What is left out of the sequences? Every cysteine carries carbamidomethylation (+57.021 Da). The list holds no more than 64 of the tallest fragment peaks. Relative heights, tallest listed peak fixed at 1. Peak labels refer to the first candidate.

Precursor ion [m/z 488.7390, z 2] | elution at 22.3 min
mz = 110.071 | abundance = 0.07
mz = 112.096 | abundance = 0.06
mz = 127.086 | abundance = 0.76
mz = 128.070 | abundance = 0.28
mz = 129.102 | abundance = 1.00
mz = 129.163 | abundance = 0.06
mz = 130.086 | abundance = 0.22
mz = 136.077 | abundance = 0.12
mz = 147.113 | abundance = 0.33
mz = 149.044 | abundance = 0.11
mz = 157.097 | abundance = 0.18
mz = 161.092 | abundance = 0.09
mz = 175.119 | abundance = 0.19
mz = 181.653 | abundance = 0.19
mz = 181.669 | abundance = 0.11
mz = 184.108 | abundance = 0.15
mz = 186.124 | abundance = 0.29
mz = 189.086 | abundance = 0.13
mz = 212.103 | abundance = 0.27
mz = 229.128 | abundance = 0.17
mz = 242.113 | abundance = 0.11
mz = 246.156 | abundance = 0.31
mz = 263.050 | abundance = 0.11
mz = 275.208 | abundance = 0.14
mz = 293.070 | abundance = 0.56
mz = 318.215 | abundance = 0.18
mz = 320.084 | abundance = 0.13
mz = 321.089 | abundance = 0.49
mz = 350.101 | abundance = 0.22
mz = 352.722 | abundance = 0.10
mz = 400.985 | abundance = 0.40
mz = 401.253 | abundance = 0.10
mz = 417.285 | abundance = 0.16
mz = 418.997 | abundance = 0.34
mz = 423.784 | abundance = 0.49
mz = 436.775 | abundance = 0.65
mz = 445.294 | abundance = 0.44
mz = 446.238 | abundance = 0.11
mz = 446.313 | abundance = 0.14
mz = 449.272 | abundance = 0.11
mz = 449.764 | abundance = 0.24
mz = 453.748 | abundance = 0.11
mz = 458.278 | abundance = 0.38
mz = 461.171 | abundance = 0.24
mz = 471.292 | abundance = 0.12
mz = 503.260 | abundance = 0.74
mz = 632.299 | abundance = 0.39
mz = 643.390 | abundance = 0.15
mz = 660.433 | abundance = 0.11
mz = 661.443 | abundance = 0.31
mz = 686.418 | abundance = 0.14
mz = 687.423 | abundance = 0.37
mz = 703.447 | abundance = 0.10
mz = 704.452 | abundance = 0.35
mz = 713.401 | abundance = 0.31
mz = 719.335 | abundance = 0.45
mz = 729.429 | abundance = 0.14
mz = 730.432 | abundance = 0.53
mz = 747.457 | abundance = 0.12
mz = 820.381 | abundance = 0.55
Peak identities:
y1+ +R	175.119
y2+ +A	246.156
y4+ +AE	446.238
y5+ +G	503.260
y6+ +E	632.299
y7+ +S	719.335
y8+ +T	820.381
b2+ +GV	157.097
y2-NH3+	229.128
a2+	129.102
Candidate sequences: {"GVTSEGAEAR": 0.99}
Modifications: none; From protein: Probable PhiRv1 phage protein (Rv1576c, O06614); Order not fixed by the main ion series: G1-V2, A7-E8

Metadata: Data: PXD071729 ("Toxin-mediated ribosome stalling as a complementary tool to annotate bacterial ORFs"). Sampled organism(s): Mycobacterium tuberculosis H37Rv. Protein cleavage by trypsin. The peptides were measured on Orbitrap Eclipse.